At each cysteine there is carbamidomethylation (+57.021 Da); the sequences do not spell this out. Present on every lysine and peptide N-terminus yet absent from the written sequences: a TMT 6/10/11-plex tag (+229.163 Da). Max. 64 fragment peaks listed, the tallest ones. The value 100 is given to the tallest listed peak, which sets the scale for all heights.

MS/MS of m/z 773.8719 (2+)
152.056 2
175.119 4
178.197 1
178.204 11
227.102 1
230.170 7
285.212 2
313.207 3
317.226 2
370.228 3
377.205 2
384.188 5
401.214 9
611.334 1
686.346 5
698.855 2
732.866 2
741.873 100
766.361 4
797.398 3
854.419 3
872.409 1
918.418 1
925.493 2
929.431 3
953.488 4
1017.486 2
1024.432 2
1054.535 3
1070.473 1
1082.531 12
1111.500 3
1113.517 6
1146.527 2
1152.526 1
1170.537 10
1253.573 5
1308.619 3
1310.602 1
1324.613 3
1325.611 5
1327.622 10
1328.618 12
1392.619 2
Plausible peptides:
- M(ox)GPSGGEGVEPER (confidence 99%)
Monoisotopic mass: 1545.7296 Da
Precursor error: -0.2 ppm
Explained intensity: 70%
Cleavages seen: 9 of 12
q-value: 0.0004
Protein match: LIM and SH3 domain protein 1 (Lasp1, Q61792)
Position in protein: 131-143
Organism: Mus musculus
Precursor neutral mass: 1545.729 Da
Stretches of unproven order: P3-S4, G6-E7, P11-E12
Fragment assignments:
175.12 y1
230.17 cleaved tag
370.23 b2-CH4SO
377.21 b1
384.19 y3-NH3
401.21 y3
611.33 b5-CH4SO
686.35 y6
741.87 parent-CH4SO++
797.40 b7-CH4SO
854.42 b8-CH4SO
872.41 y8
918.42 b8
929.43 y9
953.49 b9-CH4SO
1017.49 b9
1082.53 b10-CH4SO
1113.52 y11
1146.53 b10
1152.53 y12-H2O
1170.54 y12
1308.62 b12-CH4SO

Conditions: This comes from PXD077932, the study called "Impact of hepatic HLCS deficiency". The material is from Mus musculus. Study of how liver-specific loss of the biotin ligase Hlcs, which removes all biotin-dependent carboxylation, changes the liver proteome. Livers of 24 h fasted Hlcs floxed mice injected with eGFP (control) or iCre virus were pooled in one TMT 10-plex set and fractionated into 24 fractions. Sample details: run type: fraction series; material: liver; genotype: Hlcs floxed; time: 24 h fasted; tmt mix: eGFP-injected control and iCre-injected Hlcs liver knockout; fraction: 20. Digestion: trypsin. MS2 spectra: HCD, acquired on Orbitrap Fusion Lumos.